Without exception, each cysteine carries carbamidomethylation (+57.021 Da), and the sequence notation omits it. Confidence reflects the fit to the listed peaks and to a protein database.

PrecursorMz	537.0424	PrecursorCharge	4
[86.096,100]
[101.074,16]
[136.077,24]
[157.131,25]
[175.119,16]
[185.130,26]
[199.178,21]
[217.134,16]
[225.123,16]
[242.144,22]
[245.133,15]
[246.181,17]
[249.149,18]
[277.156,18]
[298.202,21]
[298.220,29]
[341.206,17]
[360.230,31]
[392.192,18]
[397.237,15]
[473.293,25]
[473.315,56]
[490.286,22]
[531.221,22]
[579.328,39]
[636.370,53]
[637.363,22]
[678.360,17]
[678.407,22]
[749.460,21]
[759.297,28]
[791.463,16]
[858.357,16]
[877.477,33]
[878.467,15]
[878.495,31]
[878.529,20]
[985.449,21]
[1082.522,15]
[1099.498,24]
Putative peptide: LAILQVGNRDDSNLYINVK - 90%
Modified residues: none
Formula: C94H157N27O30
Theoretical neutral mass: 2144.1590 Da
Precursor error: -8.6 ppm
Explained intensity: 42%
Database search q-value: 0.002
Protein match: C-1-tetrahydrofolate synthase, cytoplasmic (MTHFD1, P11586)
Position in protein: 38-56
Matched peaks:
m/z 246.181: y2
m/z 360.230: y3
m/z 473.315: y4
m/z 636.370: y5
m/z 749.460: y6
m/z 185.130: b2
m/z 298.220: b3
m/z 678.407: b7-NH3
m/z 791.463: b8-H2O
m/z 157.131: a2
m/z 86.096: imm(L/I)
m/z 136.077: imm(Y)

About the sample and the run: The sample originates from Homo sapiens. The protease used was trypsin. MS/MS acquired on TripleTOF 5600.